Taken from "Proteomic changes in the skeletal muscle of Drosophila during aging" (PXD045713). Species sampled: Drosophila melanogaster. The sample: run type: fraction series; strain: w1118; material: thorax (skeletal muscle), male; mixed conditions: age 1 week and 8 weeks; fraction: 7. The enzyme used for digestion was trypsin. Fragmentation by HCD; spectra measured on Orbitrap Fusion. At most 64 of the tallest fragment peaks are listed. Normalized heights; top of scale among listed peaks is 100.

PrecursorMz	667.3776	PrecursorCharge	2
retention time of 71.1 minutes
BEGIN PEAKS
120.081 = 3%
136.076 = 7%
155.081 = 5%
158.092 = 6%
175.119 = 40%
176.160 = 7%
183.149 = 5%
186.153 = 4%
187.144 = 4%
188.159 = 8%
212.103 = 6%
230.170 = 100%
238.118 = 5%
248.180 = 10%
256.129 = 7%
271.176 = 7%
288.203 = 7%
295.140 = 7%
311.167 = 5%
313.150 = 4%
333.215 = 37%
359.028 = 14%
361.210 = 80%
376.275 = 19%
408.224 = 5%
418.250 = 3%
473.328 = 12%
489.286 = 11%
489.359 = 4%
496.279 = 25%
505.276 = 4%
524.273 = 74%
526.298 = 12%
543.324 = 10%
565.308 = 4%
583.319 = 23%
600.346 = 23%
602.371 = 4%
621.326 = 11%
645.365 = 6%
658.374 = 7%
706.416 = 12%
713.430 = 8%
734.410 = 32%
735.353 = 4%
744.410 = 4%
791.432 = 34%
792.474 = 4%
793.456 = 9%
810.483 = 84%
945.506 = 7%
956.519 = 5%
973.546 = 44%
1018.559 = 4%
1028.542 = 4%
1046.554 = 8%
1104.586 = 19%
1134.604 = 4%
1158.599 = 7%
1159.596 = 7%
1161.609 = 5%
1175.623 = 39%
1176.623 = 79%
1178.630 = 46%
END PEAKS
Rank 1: [+229.1629]-MYPIGPGTLR (very strong, 99%)
Precursor error: -1.5 ppm; Matched intensity: 68%; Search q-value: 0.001; Organism: Drosophila melanogaster; Neutral mass: 1332.741 Da; Residues whose order the peaks leave open: P6-G7
Explained peaks:
Imm-Y 136.08
internal GP 155.08
y1-NH3 158.09
y1 175.12
internal GPG 212.10
whole tag 230.17
internal PGT-H2O 238.12
internal PGT 256.13
y2-NH3 271.18
y2 288.20
internal GPGT 313.15
a1 333.22
b1 361.21
a2 496.28
b2 524.27
y5-NH3 526.30
y5 543.32
y6-NH3 583.32
y6 600.35
b3 621.33
precursor-H2O++ 658.37
a4 706.42
y7 713.43
b4 734.41
b5 791.43
y8-H2O 792.47
y8-NH3 793.46
y8 810.48
b7 945.51
y9-NH3 956.52
y9 973.55
a8 1018.56
b8-H2O 1028.54
b8 1046.55